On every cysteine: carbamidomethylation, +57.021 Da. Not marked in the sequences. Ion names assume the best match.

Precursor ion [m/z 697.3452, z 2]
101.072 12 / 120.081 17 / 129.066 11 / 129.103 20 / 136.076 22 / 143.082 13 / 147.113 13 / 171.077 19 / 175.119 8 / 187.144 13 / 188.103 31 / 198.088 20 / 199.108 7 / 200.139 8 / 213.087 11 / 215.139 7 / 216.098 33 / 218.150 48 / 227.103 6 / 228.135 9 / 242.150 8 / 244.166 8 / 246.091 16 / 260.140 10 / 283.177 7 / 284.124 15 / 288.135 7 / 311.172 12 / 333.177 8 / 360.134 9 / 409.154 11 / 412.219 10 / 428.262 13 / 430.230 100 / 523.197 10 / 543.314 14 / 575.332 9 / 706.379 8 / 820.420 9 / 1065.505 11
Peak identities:
147.113,y1 +K
218.150,y2 +A
333.177,y3 +D
430.230,y4 +P
543.314,y5 +L
706.379,y6 +Y
820.420,y7 +N
1065.505,y9 +NM
216.098,b2 +NT
129.103,y1-H2O
200.139,y2-H2O
412.219,y4-H2O
198.088,b2-H2O
311.172,b3-H2O
188.103,a2
187.144,internal TL-CO
213.087,internal PD
215.139,internal TL
228.135,internal LN
246.091,internal NM
284.124,internal PDA
360.134,internal NMN
409.154,internal MNY
523.197,internal NMNY
136.076,Y immonium
Proposed peptide: NTLNMNYLPDAK
Confidence: 99%
Alternative assignments: none
Elemental formula: C60H96N16O20S
Precursor mass error: +3.7 ppm
Cleavages seen: 9 of 11
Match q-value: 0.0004
Precursor neutral mass: 1392.676 Da
Order taken from the database: N1-T2, N4-M5

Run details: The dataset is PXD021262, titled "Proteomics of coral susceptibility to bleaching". Sample conditions: organism: Montipora capitata; material: coral tissue and skeletal matrix. Digestion: trypsin. Instrument = Q Exactive; fragmentation = HCD.